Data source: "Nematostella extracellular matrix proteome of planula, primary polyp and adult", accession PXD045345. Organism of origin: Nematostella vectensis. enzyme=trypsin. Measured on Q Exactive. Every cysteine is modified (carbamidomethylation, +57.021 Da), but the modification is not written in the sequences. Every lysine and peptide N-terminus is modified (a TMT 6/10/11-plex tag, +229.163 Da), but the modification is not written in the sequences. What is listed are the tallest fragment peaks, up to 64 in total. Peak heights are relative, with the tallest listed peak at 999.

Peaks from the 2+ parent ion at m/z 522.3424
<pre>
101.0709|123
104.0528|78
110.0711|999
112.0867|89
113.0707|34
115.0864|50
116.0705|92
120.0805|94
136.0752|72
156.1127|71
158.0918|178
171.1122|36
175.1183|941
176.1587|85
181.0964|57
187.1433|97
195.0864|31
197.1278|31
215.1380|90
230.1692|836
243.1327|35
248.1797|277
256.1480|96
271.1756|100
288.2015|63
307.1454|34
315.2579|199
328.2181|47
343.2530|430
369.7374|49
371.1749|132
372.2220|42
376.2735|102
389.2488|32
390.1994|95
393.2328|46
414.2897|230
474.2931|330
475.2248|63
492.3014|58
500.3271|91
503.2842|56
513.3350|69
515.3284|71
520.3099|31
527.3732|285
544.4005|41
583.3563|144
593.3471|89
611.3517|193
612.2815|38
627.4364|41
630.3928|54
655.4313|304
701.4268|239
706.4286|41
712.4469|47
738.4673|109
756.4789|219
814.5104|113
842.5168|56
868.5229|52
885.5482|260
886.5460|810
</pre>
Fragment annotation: 175.12 y1, 288.20 y2, 389.25 y3, 630.39 y5, 701.43 y6, 343.25 b1, 414.29 b2, 527.37 b3, 655.43 b4, 756.48 b5, 158.09 y1-NH3, 271.18 y2-NH3, 372.22 y3-NH3, 738.47 b5-H2O, 315.26 a1, 627.44 a4, 513.34 precursor-H2O^2, 101.07 imm. Q, 112.09 imm. R-NH3, 230.17 tag ion
Peptide call: IALQTLR
ID confidence: 0.99
Formula: C44[13C]4H87N12[15N]O12
Precursor mass error: +0.1 ppm
Share of listed intensity explained: 46%
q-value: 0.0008
Protein: ELMO domain-containing protein (NEMVEDRAFT_v1g138352, A7SYV6)
Location: 191-197
Organism: Nematostella vectensis
Precursor neutral mass: 1042.670 Da
Stretches of unproven order: none